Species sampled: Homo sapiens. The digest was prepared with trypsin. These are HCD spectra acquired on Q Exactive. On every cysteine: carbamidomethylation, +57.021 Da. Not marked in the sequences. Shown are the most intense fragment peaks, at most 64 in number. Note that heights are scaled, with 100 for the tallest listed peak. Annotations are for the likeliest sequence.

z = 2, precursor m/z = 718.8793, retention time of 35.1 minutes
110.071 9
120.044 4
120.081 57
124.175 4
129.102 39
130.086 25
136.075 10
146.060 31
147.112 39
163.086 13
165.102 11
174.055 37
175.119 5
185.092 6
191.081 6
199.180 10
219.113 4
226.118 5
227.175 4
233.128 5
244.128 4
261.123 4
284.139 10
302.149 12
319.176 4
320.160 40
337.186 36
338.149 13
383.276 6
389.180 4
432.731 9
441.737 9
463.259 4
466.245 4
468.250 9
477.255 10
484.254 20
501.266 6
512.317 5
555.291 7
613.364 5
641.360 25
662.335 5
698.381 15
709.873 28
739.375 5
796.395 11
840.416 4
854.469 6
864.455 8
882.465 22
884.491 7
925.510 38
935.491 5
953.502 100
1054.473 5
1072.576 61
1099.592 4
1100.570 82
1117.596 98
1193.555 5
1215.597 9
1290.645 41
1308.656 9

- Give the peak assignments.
  147.11 -> y1; 337.19 -> y2; 484.25 -> y3; 555.29 -> y4; 739.38 -> y6; 796.40 -> y7; 1054.47 -> y9; 662.34 -> y11 2+; 227.18 -> b2; 383.28 -> b3; 512.32 -> b4; 641.36 -> b5; 698.38 -> b6; 882.47 -> b8; 441.74 -> b8 2+; 953.50 -> b9; 477.26 -> b9 2+; 1100.57 -> b10; 1290.65 -> b11; 129.10 -> y1-H2O; 130.09 -> y1-NH3; 319.18 -> y2-H2O; 320.16 -> y2-NH3; 466.25 -> y3-H2O; 1193.56 -> y10-NH3; 864.46 -> b8-H2O; 432.73 -> b8-H2O 2+; 935.49 -> b9-H2O; 468.25 -> b9-H2O 2+; 199.18 -> a2; 613.36 -> a5; 854.47 -> a8; 925.51 -> a9; 1072.58 -> a10; 709.87 -> prec-H2O 2+; 185.09 -> internal PS; 219.11 -> internal AF; 338.15 -> internal FW[Trp->Kynurenin]; 120.08 -> imm F

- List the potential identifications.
  ILREEGPSAFW[Trp->Kynurenin]K 90%

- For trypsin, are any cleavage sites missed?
  Number missed: 1, directly after R3.

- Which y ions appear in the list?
  y1, y2, y3, y4, y6, y7, y9 and y11.

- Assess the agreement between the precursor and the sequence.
  The theoretical m/z is 718.8803, which gives an error of -1.3 ppm.

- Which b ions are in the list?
  b2, b3, b4, b5, b6, b8, b9, b10 and b11.